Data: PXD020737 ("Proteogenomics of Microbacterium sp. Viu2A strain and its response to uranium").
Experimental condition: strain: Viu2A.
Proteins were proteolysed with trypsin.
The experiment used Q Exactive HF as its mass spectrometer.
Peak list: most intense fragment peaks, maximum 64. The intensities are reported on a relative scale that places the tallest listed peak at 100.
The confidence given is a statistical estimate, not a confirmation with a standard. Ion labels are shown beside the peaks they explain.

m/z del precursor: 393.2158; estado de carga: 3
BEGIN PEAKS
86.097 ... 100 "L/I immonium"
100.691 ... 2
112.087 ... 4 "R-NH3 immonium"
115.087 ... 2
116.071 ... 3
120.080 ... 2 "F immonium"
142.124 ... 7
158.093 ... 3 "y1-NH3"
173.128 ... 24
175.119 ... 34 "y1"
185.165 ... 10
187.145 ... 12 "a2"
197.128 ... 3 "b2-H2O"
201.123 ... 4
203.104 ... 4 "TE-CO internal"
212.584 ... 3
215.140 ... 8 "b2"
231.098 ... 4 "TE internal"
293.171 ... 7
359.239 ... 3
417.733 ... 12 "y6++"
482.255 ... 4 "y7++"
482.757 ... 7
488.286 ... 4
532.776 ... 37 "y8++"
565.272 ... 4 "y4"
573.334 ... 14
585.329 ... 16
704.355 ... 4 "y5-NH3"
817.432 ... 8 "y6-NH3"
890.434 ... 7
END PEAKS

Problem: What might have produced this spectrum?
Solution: ITELRNFER (confidence 0.99)

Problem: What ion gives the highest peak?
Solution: m/z 86.097 is assigned as L/I immonium, that is, the immonium ion of leucine or isoleucine.

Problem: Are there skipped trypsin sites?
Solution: Total missed: 1 (after R5).

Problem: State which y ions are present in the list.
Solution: y1, y4, y6, y7 and y8.